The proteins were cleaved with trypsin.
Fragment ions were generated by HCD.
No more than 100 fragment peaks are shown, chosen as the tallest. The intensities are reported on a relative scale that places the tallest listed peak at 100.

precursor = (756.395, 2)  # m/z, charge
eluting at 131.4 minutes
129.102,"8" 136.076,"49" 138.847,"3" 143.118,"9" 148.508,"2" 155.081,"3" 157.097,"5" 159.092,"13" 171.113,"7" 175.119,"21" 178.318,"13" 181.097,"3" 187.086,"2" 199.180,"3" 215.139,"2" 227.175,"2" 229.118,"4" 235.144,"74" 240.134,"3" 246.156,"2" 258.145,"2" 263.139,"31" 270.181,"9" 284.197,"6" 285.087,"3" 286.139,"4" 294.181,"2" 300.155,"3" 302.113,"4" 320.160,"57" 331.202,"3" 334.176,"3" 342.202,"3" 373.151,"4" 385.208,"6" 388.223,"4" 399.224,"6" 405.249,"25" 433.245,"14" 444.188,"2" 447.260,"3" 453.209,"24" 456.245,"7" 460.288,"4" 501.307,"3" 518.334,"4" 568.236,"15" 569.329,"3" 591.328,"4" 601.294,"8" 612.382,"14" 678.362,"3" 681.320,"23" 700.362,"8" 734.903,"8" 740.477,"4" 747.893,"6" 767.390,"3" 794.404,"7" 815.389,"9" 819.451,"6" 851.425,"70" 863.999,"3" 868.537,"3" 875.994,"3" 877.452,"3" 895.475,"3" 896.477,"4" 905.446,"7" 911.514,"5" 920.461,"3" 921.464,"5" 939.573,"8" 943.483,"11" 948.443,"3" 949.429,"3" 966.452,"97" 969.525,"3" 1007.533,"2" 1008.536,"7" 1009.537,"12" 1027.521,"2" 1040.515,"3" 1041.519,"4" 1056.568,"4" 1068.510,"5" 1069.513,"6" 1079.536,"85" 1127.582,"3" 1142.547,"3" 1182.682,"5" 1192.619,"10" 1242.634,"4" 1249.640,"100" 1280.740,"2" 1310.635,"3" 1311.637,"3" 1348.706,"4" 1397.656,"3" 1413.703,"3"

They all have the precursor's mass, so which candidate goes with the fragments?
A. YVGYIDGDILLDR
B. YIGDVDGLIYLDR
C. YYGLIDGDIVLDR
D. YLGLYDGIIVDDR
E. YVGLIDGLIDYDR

Option E: YVGLIDGLIDYDR.

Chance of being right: 0.90
Matched peaks:
int VG-CO	129.102
imm(Y)	136.076
int GL-CO	143.118
int VG	157.097
int GL	171.113
y1	175.119
int LI-CO	199.180
int LI	227.175
int ID	229.118
a2	235.144
b2	263.139
int VGL	270.181
int GLI	284.197
int IDG	286.139
b3	320.160
int LID	342.202
int GLID	399.224
a4	405.249
b4	433.245
y3	453.209
y4	568.236
y5	681.320
b7-H2O	700.362
y6	794.404
y7	851.425
y8-H2O	948.443
y8-NH3	949.429
y8	966.452
y9	1079.536
y10	1192.619
y11	1249.640
y12	1348.706